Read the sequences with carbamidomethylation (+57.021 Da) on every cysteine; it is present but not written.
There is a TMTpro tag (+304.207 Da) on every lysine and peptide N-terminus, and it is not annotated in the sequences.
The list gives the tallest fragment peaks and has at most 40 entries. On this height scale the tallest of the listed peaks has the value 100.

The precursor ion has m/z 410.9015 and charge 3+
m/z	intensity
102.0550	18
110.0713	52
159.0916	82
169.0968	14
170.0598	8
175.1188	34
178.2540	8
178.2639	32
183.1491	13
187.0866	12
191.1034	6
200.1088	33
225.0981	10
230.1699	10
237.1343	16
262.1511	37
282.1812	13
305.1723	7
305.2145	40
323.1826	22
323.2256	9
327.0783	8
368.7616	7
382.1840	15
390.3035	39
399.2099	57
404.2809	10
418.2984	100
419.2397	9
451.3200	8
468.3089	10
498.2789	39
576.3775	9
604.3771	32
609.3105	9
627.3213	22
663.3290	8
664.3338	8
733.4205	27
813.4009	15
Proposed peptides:
- LWEVHSR - 0.99
Monoisotopic mass: 1229.6841 Da
Precursor error: -1.2 ppm
Matched intensity: 76%
Bond coverage: 6 of 6
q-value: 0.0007
From protein: F-box/WD repeat-containing protein 8 (Fbxw8, Q8BIA4)
Protein positions: 508-514
Organism: Mus musculus
Measured neutral mass: 1229.683 Da
Annotated peaks: immonium E 102.0550; immonium H 110.0713; immonium W 159.0916; y1 175.1188; y3-H2O++ 191.1034; y3++ 200.1088; internal HS 225.0981; internal VH 237.1343; y2 262.1511; intact tag 305.2145; y3-NH3 382.1840; a1 390.3035; y3 399.2099; b1 418.2984; y4 498.2789; a2 576.3775; b2 604.3771; y5-H2O 609.3105; y5 627.3213; b3 733.4205; y6 813.4009

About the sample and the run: Derived from Mus musculus. Digestion was done with trypsin. Instrument used: Orbitrap Fusion Lumos. Fragmentation used: HCD.